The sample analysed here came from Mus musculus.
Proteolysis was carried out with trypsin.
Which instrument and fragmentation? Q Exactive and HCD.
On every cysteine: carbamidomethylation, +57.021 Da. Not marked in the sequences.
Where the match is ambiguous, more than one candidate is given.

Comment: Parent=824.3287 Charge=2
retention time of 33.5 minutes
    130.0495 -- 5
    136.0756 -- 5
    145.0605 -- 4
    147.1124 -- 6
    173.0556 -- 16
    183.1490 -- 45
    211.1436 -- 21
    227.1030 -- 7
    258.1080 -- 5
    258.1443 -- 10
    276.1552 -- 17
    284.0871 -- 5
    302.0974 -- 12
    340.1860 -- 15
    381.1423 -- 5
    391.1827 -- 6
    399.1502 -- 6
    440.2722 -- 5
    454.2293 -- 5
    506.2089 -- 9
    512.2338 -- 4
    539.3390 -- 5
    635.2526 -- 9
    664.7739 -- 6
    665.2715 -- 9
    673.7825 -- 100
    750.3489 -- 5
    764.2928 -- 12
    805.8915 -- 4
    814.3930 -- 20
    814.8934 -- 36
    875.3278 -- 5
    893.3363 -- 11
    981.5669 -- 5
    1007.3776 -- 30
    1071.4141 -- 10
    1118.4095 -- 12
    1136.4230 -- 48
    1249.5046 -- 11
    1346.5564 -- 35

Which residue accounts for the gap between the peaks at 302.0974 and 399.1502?
The residue mass of proline (P) is 97.0528, which matches the gap of 97.0528.

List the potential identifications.
DGEPIENEEEDDEK, probability 99%

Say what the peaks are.
147.1124 y1
276.1552 y2
391.1827 y3
506.2089 y4
635.2526 y5
764.2928 y6
893.3363 y7
1007.3776 y8
1136.4230 y9
1249.5046 y10
1346.5564 y11
673.7825 y11^2+
173.0556 b2
302.0974 b3
399.1502 b4
512.2338 b5
258.1443 y2-H2O
875.3278 y7-H2O
1118.4095 y9-H2O
664.7739 y11-H2O^2+
665.2715 y11-NH3^2+
284.0871 b3-H2O
381.1423 b4-H2O
145.0605 a2
183.1490 int. PI-CO
211.1436 int. PI
227.1030 int. EP
340.1860 int. EPI
454.2293 int. PIEN

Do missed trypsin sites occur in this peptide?
None were missed.

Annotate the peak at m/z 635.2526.
m/z 635.2526 represents y5, namely the last 5 residues (EDDEK), charge 1+.